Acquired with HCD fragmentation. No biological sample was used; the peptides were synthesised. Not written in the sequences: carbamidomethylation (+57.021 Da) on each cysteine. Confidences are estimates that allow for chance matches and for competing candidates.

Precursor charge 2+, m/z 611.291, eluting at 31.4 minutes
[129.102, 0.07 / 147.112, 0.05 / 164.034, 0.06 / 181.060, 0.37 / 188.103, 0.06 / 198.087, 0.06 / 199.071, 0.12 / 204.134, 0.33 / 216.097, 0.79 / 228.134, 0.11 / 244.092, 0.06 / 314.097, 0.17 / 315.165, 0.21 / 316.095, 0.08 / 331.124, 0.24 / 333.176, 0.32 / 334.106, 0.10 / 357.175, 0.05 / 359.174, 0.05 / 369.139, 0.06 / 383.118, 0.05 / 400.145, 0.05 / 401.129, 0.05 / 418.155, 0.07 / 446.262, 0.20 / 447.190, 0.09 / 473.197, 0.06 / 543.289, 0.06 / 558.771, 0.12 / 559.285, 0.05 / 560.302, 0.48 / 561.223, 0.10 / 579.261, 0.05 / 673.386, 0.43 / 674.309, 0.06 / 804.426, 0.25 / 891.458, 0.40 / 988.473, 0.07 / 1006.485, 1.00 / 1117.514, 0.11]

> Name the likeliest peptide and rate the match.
{"SQDSMINIEGK": "99%"}

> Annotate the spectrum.
129.102 is y(1)-H2O; 147.112 is y(1); 188.103 is a(2); 198.087 is b(2)-H2O; 199.071 is b(2)-NH3; 204.134 is y(2); 216.097 is b(2); 228.134 is int IN; 244.092 is int QD; 314.097 is b(3)-NH3; 315.165 is y(3)-H2O; 316.095 is int DSM-H2O; 331.124 is b(3); 333.176 is y(3); 334.106 is int DSM; 357.175 is int NIE; 359.174 is int MIN; 400.145 is b(4)-H2O; 401.129 is b(4)-NH3; 418.155 is b(4); 446.262 is y(4); 447.190 is int DSMI; 558.771 is y(10)-H2O²⁺; 560.302 is y(5); 673.386 is y(6); 804.426 is y(7); 891.458 is y(8); 988.473 is y(9)-H2O; 1006.485 is y(9); 1117.514 is y(10)-NH3

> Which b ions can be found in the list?
b2, b3 and b4.